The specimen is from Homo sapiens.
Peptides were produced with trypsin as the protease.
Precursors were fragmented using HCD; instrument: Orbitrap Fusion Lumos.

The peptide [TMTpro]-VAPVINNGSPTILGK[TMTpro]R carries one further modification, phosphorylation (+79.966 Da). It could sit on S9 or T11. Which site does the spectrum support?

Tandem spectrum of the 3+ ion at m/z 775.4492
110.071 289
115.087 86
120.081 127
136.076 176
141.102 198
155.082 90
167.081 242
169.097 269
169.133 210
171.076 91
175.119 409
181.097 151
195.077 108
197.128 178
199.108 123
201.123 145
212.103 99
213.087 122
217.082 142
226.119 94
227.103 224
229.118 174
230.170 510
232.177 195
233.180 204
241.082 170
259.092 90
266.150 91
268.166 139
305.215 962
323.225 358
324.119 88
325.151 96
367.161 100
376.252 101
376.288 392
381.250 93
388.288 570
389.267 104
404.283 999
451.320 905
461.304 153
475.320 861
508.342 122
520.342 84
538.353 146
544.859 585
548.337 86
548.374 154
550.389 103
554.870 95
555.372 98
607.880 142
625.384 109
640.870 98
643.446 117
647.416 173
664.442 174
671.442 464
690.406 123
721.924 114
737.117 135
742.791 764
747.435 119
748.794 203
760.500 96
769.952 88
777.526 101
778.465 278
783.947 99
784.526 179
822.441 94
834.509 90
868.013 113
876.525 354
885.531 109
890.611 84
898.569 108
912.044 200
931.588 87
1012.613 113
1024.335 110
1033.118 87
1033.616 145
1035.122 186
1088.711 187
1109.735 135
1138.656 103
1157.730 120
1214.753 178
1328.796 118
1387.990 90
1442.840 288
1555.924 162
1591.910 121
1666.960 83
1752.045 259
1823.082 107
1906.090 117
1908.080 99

y7^2+ at 544.859 and y7 at 1088.711 will fit S9 but will not fit T11. The site turns out to be S9: [TMTpro]-VAPVINNGS[Phospho]PTILGK[TMTpro]R.

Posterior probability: 99%
Labelled peaks:
ion	m/z
AP-CO internal	141.102
AP internal	169.097
PV-CO internal	169.133
y1	175.119
PT-H2O internal	181.097
PV internal	197.128
PT internal	199.108
APV internal	268.166
whole tag	305.215
a1	376.288
APVI internal	381.250
y4^2+	389.267
b1	404.283
b2	475.320
y7^2+	544.859
y9-H3PO4^2+	607.880
a4	643.446
y3-NH3	647.416
y3	664.442
b4	671.442
y11-H3PO4^2+	721.924
precursor-H3PO4^3+	742.791
y4-NH3	760.500
y4	777.526
y12-H3PO4^2+	778.465
b5	784.526
y14-H3PO4^2+	876.525
y5	890.611
b6	898.569
y15-H3PO4^2+	912.044
b7	1012.613
y7	1088.711
b9-H3PO4	1138.656
y8-H3PO4	1157.730
y9-H3PO4	1214.753
y10-H3PO4	1328.796
y11-H3PO4	1442.840
y12-H3PO4	1555.924
y14-H3PO4	1752.045
y15-H3PO4	1823.082